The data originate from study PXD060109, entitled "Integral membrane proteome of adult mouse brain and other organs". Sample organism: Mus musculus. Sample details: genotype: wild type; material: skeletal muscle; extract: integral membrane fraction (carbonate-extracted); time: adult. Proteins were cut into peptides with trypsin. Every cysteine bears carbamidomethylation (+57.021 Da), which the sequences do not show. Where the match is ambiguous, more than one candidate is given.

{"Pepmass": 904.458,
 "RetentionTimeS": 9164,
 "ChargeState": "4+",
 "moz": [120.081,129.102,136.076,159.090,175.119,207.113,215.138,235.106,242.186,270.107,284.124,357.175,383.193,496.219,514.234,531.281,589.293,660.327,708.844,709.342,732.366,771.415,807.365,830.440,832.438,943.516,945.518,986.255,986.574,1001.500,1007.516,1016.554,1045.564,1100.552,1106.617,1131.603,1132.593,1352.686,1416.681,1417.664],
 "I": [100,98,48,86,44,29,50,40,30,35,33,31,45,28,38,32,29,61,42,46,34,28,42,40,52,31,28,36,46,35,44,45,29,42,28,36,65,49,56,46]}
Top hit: EIGTMIDQIAETLWEQVLKPLGDNLM(+15.99)EENIR
Conf.: very likely
Mods: oxidation on M26
Formula: C157H256N40O53S2
Explained intensity: 42%
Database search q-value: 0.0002
Neutral mass: 3613.803 Da
Order taken from the database: E1-I9, A10-L13, E15-K19, P20-L25, E28-I30
Peaks accounted for: 159.09: imm. W, 175.12: y1, 215.14: a2, 357.18: int(IDQ), 383.19: b4-H2O, 514.23: b5-H2O, 531.28: y4, 660.33: y5, 708.84: y12(2+), 709.34: y12(2+)+i, 807.37: y6, 1001.50: b9, 1007.52: y17(2+), 1100.55: y18(2+), 1352.69: y12-CH4SO, 1416.68: y12